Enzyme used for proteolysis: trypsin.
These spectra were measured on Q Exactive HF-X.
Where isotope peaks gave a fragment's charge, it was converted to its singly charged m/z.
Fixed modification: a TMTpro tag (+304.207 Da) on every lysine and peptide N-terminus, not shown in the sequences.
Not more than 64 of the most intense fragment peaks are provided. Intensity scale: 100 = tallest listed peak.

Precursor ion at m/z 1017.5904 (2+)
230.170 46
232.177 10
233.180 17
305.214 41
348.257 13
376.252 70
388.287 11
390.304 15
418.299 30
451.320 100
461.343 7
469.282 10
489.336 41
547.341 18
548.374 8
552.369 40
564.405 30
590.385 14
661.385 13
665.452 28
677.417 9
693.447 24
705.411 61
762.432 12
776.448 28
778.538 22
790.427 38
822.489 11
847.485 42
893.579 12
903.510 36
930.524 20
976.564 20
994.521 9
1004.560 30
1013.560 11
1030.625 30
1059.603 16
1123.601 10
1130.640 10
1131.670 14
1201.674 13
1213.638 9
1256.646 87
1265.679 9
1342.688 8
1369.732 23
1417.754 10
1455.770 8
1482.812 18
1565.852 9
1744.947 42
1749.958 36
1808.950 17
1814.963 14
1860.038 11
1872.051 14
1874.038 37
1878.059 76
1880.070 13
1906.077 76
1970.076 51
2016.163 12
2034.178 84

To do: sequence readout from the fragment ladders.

For precursor m/z 1017.5904 and charge 2+: neutral mass 2033.166 Da.

y-ion ladder, read starting at the C-terminus, from H2O plus a proton (19.018):
y1 451.320: +432.302 = K(+304.21)
y2 552.369: +101.049 = T
y3 665.452: +113.083 = L/I
y4 778.538: +113.086 = L/I
y6 1030.625: +252.087 = maybe D + H; order not shown
y7 1131.670: +101.045 = T
Last y ion to MH+: 902.50 = residues not identified by this step

b series, reading in from the N-terminus, initial value a proton (1.007):
b1 418.299: +417.292 = L/I with the terminal +304.21
b2 547.341: +129.042 = E
b3 661.385: +114.044 = N
b4 790.427: +129.042 = E
b5 903.510: +113.083 = L/I
b6 1004.560: +101.050 = T
b8 1256.646: +252.086 = maybe D + H; order not shown
b9 1369.732: +113.086 = L/I
b10 1482.812: +113.080 = L/I
Gap between the last b ion and the whole peptide (MH+, less water): 533.35 = maybe K(+304.21) + T; order not shown

Reading, N- to C-terminus: LENELT<gap 252.086>LLTK (unresolved stretches are given as masses). L stands for leucine or isoleucine, which have the same mass.

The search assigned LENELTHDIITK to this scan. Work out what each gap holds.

HD weighs 252.086, for the gap of 252.086.
Peptide mass: 2033.165 Da (calculated).

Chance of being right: 0.99
Fragment matches: 451.320 y1; 552.369 y2; 665.452 y3; 778.538 y4; 1030.625 y6; 1131.670 y7; 418.299 b1; 547.341 b2; 661.385 b3; 790.427 b4; 903.510 b5; 1004.560 b6; 1256.646 b8; 1369.732 b9; 1482.812 b10; 1123.601 b7-H2O; 1565.852 b11-H2O; 390.304 a1; 762.432 a4; 976.564 a6; 2034.178 prec; 305.214 cleaved tag